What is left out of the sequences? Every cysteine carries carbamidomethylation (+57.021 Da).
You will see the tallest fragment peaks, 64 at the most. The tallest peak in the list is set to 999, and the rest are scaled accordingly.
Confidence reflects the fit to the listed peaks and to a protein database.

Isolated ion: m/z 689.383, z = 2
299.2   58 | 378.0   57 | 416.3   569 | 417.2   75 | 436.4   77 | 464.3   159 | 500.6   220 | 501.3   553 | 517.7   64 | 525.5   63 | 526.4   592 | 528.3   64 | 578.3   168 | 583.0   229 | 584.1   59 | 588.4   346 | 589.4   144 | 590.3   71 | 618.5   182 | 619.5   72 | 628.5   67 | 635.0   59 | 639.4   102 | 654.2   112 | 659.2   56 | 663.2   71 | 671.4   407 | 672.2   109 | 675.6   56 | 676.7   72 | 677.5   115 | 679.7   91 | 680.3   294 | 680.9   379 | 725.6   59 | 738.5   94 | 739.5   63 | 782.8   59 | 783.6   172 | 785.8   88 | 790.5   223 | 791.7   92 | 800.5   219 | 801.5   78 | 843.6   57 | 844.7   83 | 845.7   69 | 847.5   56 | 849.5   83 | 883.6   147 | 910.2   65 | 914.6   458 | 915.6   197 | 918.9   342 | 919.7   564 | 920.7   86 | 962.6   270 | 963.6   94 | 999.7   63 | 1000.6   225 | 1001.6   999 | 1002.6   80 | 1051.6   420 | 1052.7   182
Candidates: {"AAAIHNLVGDAGLR": 0.99}
PTMs: none
Elemental formula: C59H100N20O18
Calculated mass: 1376.7524 Da
Matched intensity: 45%
Backbone bonds with an ion: 8 of 13
Observed mass: 1376.751 Da
Assigned peaks:
416.3  y4
588.4  y6
800.5  y8
914.6  y9
1051.6  y10
526.4  y10^2
583.0  y11^2
618.5  y12^2
464.3  b5
578.3  b6
790.5  b8
847.5  b9
962.6  b10
299.2  a4
436.4  a5
680.3  prec-H2O^2
417.2  y4 13C
589.4  y6 13C
791.7  b8 13C
801.5  y8 13C
915.6  y9 13C
963.6  b10 13C
1052.7  y10 13C

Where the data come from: Sample origin: Chlamydomonas reinhardtii. Conditions of this sample: run type: fraction series; strain: UTEX 2337 (cell wall-less); material: whole cells; extract: nuclear extract (CelLytic PN kit); method: size exclusion fractionation (BioSep-SEC-s4000), Orbitrap Fusion; fraction: 27. Proteins were cut into peptides with trypsin. Fragments were measured at unit resolution, so match them within 0.5 m/z.